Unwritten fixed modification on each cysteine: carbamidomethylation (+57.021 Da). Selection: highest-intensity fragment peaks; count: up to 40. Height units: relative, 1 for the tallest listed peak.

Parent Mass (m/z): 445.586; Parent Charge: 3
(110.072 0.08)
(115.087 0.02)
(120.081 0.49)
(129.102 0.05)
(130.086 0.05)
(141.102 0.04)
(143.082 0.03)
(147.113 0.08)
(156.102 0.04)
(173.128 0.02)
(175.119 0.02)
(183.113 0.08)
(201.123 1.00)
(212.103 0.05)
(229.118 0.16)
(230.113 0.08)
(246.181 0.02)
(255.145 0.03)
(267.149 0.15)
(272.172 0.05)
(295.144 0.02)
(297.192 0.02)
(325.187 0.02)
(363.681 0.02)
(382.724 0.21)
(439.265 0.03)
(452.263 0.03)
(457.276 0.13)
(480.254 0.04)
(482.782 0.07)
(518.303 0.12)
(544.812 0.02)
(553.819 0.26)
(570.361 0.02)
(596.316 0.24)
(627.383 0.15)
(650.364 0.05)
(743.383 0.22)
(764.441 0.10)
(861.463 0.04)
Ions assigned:
147.11  y1 +K
246.18  y2 +V
457.28  y4 +PN
570.36  y5 +L
627.38  y6 +G
764.44  y7 +H
382.72  y7(2+)
439.27  y8(2+) +I
482.78  y9(2+) +S
518.30  y10(2+) +A
553.82  y11(2+) +A
229.12  b2 +DL
129.10  y1-18
130.09  y1-17
544.81  y11-18(2+)
201.12  a2
115.09  int AA-28
143.08  int AA
212.10  int PN
230.11  int AAS
325.19  int LPN
110.07  H immonium
Candidate sequences:
* DLAASIHGLPNVK	0.99
Modifications: none
Matched intensity: 63%
Bonds covered: 10 of 12
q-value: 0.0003
Taxon: Psylliodes chrysocephalus
Measured neutral mass: 1333.736 Da
Order not shown by the fragments: D1-L2, P10-N11

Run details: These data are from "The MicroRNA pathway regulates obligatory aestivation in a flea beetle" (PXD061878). The sample was sourced from Psylliodes chrysocephalus. Experimental condition: material: whole body, adult females (pool of 4). The peptides result from digestion with trypsin. For these measurements the instrument was Q Exactive and fragmentation was done by HCD.